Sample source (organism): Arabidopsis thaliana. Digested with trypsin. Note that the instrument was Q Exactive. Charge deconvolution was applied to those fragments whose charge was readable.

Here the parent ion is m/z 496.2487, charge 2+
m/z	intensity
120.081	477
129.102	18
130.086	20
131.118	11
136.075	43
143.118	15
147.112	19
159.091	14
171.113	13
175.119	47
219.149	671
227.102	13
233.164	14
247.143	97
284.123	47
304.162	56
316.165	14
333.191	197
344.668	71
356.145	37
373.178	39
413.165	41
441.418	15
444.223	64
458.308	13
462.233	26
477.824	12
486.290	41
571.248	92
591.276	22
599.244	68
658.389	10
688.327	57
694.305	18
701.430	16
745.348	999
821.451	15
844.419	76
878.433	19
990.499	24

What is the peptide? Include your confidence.
  FVGPEEWK (confidence 0.99)

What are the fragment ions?
y1 (147.112), y2 (333.191), y3 (462.233), y4 (591.276), y5 (688.327), y5 2+ (344.668), y6 (745.348), y6 2+ (373.178), y7 (844.419), b2 (247.143), b3 (304.162), y1-H2O (129.102), y1-NH3 (130.086), y2-NH3 (316.165), y3-H2O (444.223), a2 (219.149), internal PE (227.102), internal GPE (284.123), internal PEE (356.145), internal GPEE (413.165), Imm-F (120.081), Imm-W (159.091)

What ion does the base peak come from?
The peak at m/z 745.348 is assigned to y6, which represents the last 6 residues (GPEEWK), charge 1+.